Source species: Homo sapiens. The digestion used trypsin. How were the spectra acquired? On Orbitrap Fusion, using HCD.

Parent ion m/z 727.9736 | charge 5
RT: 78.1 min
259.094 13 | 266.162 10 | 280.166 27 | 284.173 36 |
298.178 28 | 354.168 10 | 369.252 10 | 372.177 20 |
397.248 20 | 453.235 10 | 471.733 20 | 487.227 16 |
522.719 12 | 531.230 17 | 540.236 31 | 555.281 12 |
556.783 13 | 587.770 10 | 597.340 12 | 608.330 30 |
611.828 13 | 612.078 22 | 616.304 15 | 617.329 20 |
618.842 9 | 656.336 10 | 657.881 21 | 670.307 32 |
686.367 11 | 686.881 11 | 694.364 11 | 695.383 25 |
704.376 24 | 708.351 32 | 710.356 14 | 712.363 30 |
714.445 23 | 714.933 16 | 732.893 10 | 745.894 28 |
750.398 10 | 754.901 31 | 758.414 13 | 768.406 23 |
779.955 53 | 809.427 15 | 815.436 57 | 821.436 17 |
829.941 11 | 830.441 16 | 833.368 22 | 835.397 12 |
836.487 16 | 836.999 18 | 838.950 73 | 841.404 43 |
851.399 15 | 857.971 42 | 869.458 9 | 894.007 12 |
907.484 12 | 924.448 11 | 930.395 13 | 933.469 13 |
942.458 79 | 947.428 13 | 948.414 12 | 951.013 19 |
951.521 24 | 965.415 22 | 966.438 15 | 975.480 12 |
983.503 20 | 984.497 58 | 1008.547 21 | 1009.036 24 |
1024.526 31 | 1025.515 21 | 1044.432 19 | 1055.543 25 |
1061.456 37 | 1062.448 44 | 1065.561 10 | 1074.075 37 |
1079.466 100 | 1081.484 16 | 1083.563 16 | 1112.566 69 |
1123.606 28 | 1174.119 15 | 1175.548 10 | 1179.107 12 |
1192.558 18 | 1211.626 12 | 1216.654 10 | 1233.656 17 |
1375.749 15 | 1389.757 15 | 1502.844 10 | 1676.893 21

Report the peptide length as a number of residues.
The peptide is 33 residues long.

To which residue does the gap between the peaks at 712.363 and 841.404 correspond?
gap=129.041; residue=glutamate (E); residue mass=129.043

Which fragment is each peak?
284.17 y2 +HK, 397.25 y3 +I, 597.34 y5 +EA, 712.36 y6 +D, 841.40 y7 +E, 942.46 y8 +T, 471.73 y8²⁺, 1055.54 y9 +L, 1112.57 y10 +G, 556.78 y10²⁺, 1211.63 y11 +V, 1676.89 y16, 838.95 y16²⁺, 907.48 y17²⁺ +H, 1024.53 y19²⁺ +FS, 1074.08 y20²⁺ +V, 1123.61 y21²⁺ +V, 1174.12 y22²⁺ +T, 815.44 y23³⁺ +P, 983.50 y27³⁺, 965.42 b8, 1079.47 b9 +N, 540.24 b9²⁺, 1192.56 b10 +I, 975.48 b27³⁺, 266.16 y2-H2O, 694.36 y6-H2O, 924.45 y8-H2O, 732.89 y14-H2O²⁺, 829.94 y16-H2O²⁺, 830.44 y16-NH3²⁺, 1065.56 y20-NH3²⁺, 555.28 b5-H2O, 670.31 b6-H2O, 833.37 b7-H2O, 947.43 b8-H2O, 1061.46 b9-H2O, 1062.45 b9-NH3, 531.23 b9-H2O²⁺, 587.77 b10-H2O²⁺, 280.17 int. PTV-H2O, 298.18 int. PTV

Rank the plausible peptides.
EDSKLDYNNIPTVVFSHPPIGTVGLTEDEAIHK
Reliability: very high
Probable second peptide in the scan: EEIVYLPC(cam)IYR/2 at m/z 727.87, with 259.09 b2, 372.18 b3, 708.35 y5, 821.44 y6, 984.50 y7, 1083.56 y8